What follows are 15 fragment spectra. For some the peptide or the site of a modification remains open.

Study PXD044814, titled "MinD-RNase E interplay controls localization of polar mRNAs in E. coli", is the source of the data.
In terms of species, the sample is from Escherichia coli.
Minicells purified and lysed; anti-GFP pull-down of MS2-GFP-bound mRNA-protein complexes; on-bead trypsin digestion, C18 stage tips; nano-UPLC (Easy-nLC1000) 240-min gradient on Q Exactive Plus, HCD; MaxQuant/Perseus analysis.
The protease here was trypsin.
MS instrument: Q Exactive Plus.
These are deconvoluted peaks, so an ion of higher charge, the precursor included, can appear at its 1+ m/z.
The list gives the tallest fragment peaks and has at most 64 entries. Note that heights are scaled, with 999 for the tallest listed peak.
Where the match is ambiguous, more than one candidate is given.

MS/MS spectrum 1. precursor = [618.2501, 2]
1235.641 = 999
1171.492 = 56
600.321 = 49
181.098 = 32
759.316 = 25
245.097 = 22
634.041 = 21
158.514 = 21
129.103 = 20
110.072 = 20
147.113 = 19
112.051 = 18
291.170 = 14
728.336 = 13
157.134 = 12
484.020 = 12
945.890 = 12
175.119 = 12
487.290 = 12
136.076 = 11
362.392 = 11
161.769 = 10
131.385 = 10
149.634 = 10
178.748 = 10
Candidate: M(ox)PTMAAM(ox)C(cam)YK (prob. 80%) or MPTM(ox)AAM(ox)C(cam)YK (prob. 5%) or none of these (prob. 15%)
From protein: Citrate synthase (gltA, P0ABH7)
Position in protein: 169-178
Measured neutral mass: 1234.486 Da
Fragment annotation, assuming the first:
ion	m/z
y1	147.113
y6	759.316
b2	245.097
y1-18	129.103
b2-64	181.098
imm(Y)	136.076

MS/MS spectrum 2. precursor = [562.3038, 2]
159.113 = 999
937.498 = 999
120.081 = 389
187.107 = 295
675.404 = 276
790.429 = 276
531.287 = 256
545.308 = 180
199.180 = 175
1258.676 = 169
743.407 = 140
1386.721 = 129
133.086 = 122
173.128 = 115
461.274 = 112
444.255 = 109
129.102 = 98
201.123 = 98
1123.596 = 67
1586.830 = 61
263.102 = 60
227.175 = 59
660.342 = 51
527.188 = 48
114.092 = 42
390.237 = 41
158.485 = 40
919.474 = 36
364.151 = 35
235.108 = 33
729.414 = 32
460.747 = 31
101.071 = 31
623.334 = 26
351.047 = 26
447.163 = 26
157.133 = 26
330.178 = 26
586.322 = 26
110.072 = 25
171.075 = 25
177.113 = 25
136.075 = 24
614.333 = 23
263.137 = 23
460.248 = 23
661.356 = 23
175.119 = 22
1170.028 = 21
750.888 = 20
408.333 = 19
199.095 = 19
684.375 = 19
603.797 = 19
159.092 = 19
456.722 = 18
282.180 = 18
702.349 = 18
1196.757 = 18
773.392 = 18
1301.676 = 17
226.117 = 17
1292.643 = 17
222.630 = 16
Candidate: SVFDTLATAAK (prob. 99%)
Molecular formula: C50H82N12O17
Calculated mass: 1122.5921 Da
From protein: L-asparaginase 2 (ansB, P00805)
Position in protein: 274-284
Measured neutral mass: 1122.593 Da
Fragment annotation:
ion	m/z
y4	390.237
y5	461.274
y7	675.404
y8	790.429
y9	937.498
b2	187.107
y1-18	129.102
y2-17	201.123
y5-17(2+)	222.630
y9-18(2+)	460.248
y9-17(2+)	460.747
a2	159.113
prec	1123.596
internal FD-28	235.108
internal FD	263.102
internal FDT	364.151
imm(F)	120.081

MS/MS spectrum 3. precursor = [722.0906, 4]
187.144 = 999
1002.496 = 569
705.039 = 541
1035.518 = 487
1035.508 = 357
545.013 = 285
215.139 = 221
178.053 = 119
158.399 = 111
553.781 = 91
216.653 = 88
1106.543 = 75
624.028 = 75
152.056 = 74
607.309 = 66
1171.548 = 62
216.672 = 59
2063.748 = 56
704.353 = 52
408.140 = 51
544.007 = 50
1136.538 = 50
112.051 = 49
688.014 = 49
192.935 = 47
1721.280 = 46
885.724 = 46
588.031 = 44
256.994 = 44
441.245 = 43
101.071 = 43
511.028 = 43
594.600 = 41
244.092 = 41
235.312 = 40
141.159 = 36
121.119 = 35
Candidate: TLSDQAC(cam)QEMDSKATIAPANSEYAKR (prob. 60%) or none of these (prob. 40%)
Measured neutral mass: 2884.333 Da
Fragment annotation:
ion	m/z
y9	1035.518
y10	1106.543
y10(2+)	553.781
b2	215.139
a2	187.144
imm(Q)	101.071

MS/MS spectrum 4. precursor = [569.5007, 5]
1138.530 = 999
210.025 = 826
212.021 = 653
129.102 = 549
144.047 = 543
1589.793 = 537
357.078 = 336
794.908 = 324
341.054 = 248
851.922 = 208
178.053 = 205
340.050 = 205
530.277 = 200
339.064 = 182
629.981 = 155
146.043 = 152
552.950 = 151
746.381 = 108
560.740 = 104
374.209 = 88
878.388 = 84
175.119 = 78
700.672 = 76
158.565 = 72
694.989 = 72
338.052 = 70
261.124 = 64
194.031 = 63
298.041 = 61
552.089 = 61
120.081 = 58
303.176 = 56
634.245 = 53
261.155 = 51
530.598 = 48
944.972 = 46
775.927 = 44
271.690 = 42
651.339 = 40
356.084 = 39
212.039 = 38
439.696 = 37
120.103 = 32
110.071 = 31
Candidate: IKPYLLNNGQNPPAREHLQMPEQR (prob. 90%)
Molecular formula: C124H199N39O36S
Calculated mass: 2842.4661 Da
From protein: Succinate dehydrogenase iron-sulfur subunit (sdhB, P07014)
Position in protein: 117-140
Measured neutral mass: 2842.467 Da
Fragment annotation:
ion	m/z
y1	175.119
y2	303.176
y12(2+)	746.381
y13(2+)	794.908
y13(3+)	530.277
y14(2+)	851.922
y16(3+)	629.981
imm(H)	110.071

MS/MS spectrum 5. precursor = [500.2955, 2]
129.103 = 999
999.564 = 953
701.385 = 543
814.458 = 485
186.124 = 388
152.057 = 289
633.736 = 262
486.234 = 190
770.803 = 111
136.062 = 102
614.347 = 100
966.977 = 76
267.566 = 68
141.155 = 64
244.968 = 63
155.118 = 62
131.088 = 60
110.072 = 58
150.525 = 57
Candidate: GKISPLQEK (prob. 90%)
Molecular formula: C44H78N12O14
Calculated mass: 998.5760 Da
From protein: Threonine synthase (thrC, P00934)
Position in protein: 160-168
Measured neutral mass: 998.576 Da
Fragment annotation:
ion	m/z
y5	614.347
y6	701.385
y7	814.458
b2	186.124
y1-18	129.103

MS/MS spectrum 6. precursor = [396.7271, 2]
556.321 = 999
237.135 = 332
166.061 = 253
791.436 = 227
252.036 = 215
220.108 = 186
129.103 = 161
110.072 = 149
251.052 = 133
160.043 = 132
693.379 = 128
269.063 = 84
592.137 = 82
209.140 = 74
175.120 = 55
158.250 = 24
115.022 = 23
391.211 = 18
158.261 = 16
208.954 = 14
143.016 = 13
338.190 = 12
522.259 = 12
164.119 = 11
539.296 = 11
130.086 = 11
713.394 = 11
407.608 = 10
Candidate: VHPNGIR (prob. 85%) or none of these (prob. 15%)
Molecular formula: C34H57N13O9
Calculated mass: 791.4402 Da
From protein: Small ribosomal subunit protein uS3 (rpsC, P0A7V5)
Position in protein: 5-11
Measured neutral mass: 791.440 Da
Fragment annotation:
ion	m/z
y1	175.120
y5	556.321
y6	693.379
b2	237.135
y5-17	539.296
a2	209.140
imm(H)	110.072

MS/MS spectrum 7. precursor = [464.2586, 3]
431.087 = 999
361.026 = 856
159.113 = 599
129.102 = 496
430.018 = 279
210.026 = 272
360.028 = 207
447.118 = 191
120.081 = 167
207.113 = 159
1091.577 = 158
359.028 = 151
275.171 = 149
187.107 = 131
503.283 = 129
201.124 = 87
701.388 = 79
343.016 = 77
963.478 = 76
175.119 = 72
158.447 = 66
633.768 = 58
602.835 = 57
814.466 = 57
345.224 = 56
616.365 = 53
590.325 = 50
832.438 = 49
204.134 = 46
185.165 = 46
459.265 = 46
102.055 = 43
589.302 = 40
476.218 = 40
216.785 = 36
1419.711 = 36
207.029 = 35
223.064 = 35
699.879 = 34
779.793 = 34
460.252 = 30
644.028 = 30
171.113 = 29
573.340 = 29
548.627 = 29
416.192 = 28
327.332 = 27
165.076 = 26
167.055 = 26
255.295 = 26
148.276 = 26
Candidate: SVIKMTDLDLAGK (prob. 99%)
Molecular formula: C60H107N15O20S
Calculated mass: 1389.7538 Da
From protein: Phosphoglycerate kinase (pgk, Q8XD03)
Position in protein: 2-14
Measured neutral mass: 1389.754 Da
Fragment annotation:
ion	m/z
y2	204.134
y3	275.171
y5	503.283
y6	616.365
y8	832.438
y9	963.478
y10	1091.577
y11(2+)	602.835
b2	187.107
y1-18	129.102
a2	159.113
internal KMTD	476.218

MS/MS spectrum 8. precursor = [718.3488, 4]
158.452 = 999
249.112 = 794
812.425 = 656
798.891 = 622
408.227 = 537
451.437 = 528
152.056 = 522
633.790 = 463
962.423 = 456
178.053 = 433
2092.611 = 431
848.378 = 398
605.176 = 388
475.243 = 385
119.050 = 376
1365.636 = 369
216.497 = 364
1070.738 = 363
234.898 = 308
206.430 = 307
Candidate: NGADFGKLAIAHSADQQALNGGQMGWGR (prob. 60%) or none of these (prob. 40%)
Measured neutral mass: 2869.366 Da
Fragment annotation:
ion	m/z
y4	475.243
y8	848.378
y9	962.423
b16(2+)	798.891

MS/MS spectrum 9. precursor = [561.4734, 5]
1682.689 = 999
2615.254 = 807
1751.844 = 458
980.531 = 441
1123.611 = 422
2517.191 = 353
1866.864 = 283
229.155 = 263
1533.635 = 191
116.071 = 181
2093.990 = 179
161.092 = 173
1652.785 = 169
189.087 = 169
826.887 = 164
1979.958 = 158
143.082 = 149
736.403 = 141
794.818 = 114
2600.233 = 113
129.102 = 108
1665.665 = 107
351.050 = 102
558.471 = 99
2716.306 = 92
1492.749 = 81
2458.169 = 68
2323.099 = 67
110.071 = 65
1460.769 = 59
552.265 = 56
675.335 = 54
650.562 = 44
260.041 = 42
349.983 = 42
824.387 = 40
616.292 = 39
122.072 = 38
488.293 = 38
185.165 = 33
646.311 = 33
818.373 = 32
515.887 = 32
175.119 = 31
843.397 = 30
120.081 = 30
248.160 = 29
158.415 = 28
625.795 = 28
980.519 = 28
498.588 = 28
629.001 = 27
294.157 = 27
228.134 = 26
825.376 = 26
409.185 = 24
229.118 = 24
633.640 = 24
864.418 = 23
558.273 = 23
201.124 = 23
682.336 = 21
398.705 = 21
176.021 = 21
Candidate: STVGHDLNLDVC(cam)SKC(cam)HPFFTGKQR (prob. 99%)
Molecular formula: C120H187N37O37S2
Calculated mass: 2802.3330 Da
From protein: Large ribosomal subunit protein bL31 (rpmE, P0A7N0)
Position in protein: 26-49
Measured neutral mass: 2802.331 Da
Fragment annotation:
ion	m/z
y1	175.119
y4	488.293
y6	736.403
y8	980.531
y12	1492.749
y13	1652.785
y13(2+)	826.887
y14	1751.844
y15	1866.864
y16	1979.958
y17	2093.990
y22	2615.254
y23	2716.306
b2	189.087
b8	824.387
y13-17(2+)	818.373
a2	161.092
internal TV	201.124
internal LN	228.134
internal DL	229.118
internal VGH	294.157
internal VGHD	409.185
imm(H)	110.071
imm(F)	120.081

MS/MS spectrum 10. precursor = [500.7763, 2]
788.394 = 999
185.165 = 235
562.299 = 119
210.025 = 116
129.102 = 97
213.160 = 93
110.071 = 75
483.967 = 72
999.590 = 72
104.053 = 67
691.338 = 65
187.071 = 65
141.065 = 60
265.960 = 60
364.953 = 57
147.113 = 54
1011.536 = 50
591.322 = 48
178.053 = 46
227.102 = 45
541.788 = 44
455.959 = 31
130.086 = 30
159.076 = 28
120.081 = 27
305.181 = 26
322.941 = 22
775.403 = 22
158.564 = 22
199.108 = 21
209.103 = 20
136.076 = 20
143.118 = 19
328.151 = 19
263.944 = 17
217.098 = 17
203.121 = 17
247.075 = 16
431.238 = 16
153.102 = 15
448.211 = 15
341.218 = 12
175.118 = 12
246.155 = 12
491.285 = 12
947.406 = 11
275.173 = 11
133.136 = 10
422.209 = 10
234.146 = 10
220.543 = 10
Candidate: LVPETWGAK (prob. 99%)
Molecular formula: C47H73N11O13
Calculated mass: 999.5389 Da
From protein: GMP/IMP nucleotidase YrfG (yrfG, P64636)
Position in protein: 34-42
Measured neutral mass: 999.538 Da
Fragment annotation:
ion	m/z
y1	147.113
y3	275.173
y5	562.299
y6	691.338
y7	788.394
b2	213.160
y1-18	129.102
y1-17	130.086
a2	185.165
internal PE-28	199.108
internal PE	227.102
internal PET	328.151

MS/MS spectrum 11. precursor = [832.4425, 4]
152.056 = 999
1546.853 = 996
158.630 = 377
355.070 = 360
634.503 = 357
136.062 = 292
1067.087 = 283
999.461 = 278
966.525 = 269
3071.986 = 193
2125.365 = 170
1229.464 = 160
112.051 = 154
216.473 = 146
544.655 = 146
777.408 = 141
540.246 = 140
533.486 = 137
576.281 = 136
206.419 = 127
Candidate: SQTVHFQGNPVTVANSIPQAGSKAQTFTLVAK (prob. 60%) or none of these (prob. 40%)
Measured neutral mass: 3325.741 Da
Fragment annotation:
ion	m/z
y15	1546.853
y19(2+)	966.525
b9	999.461
b10-17(2+)	540.246

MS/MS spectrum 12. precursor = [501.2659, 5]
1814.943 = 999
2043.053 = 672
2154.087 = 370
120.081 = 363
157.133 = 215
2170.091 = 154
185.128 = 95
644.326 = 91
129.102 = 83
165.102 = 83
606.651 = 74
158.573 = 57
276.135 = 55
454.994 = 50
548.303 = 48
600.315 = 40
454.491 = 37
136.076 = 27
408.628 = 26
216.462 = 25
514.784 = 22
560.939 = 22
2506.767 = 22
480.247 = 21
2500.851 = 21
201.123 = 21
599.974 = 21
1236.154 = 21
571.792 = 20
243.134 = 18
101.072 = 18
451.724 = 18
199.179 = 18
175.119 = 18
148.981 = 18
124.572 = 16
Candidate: ALFQLDPERAHEFTFQQLRR (prob. 90%)
Molecular formula: C113H172N34O31
Calculated mass: 2501.2928 Da
From protein: Dihydroorotate dehydrogenase (quinone) (pyrD, P0A7E2)
Position in protein: 9-28
Measured neutral mass: 2501.293 Da
Fragment annotation:
ion	m/z
y1	175.119
y8(2+)	548.303
y14	1814.943
y16	2043.053
b2	185.128
b16(3+)	644.326
b18-18	2154.087
a2	157.133
internal FQ	276.135
imm(Q)	101.072
imm(F)	120.081

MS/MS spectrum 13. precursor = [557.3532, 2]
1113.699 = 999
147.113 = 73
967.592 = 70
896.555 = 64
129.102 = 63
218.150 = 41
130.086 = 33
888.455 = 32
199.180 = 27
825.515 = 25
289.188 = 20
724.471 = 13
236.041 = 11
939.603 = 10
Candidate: IIRELVTAAK (prob. 90%)
Molecular formula: C50H92N14O14
Calculated mass: 1112.6917 Da
From protein: Probable transcriptional regulatory protein YebC (yebC, P67176)
Position in protein: 28-37
Measured neutral mass: 1112.692 Da
Fragment annotation:
ion	m/z
y1	147.113
y2	218.150
y3	289.188
b6	724.471
b7	825.515
b8	896.555
b9	967.592
y1-18	129.102
y1-17	130.086
a2	199.180
a9	939.603
prec	1113.699

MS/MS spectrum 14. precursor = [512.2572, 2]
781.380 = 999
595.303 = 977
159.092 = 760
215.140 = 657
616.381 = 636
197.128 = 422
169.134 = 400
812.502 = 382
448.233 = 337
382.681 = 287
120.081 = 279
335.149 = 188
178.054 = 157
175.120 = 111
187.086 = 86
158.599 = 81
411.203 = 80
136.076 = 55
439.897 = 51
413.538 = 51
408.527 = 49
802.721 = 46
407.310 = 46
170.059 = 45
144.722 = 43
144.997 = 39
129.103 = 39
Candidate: EIWFLC(cam)R (prob. 99%)
Molecular formula: C48H70N12O11S
Calculated mass: 1022.5008 Da
From protein: 1,4-dihydroxy-2-naphthoyl-CoA synthase (menB, P0ABU0)
Position in protein: 182-188
Measured neutral mass: 1022.500 Da
Fragment annotation:
ion	m/z
y1	175.120
y2	335.149
y3	448.233
y4	595.303
y5	781.380
y5-17(2+)	382.681
b3-18	411.203
a2	215.140
imm(F)	120.081
imm(W)	159.092

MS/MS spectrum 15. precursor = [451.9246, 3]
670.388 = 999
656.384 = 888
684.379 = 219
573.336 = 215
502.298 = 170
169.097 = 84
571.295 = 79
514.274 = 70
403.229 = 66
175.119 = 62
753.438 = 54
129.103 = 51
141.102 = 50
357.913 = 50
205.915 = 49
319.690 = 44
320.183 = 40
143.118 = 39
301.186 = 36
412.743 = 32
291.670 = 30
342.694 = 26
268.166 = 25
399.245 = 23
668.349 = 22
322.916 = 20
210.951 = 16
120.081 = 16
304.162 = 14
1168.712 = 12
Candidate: RNKDGIPAVVER (prob. 99%)
Molecular formula: C57H100N20O18
Calculated mass: 1352.7524 Da
From protein: Large ribosomal subunit protein uL2 (rplB, P60424)
Position in protein: 69-80
Measured neutral mass: 1352.752 Da
Fragment annotation:
ion	m/z
y1	175.119
y2	304.162
y3	403.229
y4	502.298
y5	573.336
y6	670.388
b3	399.245
b4	514.274
b5	571.295
b6	684.379
b6(2+)	342.694
a6	656.384
internal PA-28	141.102
internal PA	169.097
internal GIP	268.166